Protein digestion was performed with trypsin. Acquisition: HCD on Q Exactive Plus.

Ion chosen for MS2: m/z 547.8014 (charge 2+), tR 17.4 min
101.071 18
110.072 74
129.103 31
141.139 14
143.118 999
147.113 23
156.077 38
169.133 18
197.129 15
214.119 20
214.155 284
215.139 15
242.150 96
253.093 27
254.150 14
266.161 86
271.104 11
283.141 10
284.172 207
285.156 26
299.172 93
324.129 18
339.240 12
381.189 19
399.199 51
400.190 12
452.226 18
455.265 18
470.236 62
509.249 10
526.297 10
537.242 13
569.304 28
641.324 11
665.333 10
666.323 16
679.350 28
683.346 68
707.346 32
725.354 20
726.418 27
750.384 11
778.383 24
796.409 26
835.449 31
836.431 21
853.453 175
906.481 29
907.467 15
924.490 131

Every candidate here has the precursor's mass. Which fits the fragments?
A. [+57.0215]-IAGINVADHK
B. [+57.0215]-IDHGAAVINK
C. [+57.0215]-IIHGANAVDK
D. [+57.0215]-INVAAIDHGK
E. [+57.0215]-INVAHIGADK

A, sequence [+57.0215]-IAGINVADHK.

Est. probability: 85%
Fragment annotation: 110.072 (H immonium), 129.103 (y1-H2O), 143.118 (a1), 147.113 (y1), 214.119 (NV internal), 214.155 (a2), 242.150 (b2), 253.093 (DH internal), 266.161 (y2-H2O), 284.172 (y2), 285.156 (y5^2+), 299.172 (b3), 324.129 (ADH internal), 381.189 (y3-H2O), 399.199 (y3), 452.226 (y4-H2O), 470.236 (y4), 526.297 (b5), 569.304 (y5), 665.333 (y6-H2O), 666.323 (y6-NH3), 683.346 (y6), 835.449 (y8-H2O), 836.431 (y8-NH3), 853.453 (y8), 906.481 (y9-H2O), 907.467 (y9-NH3), 924.490 (y9)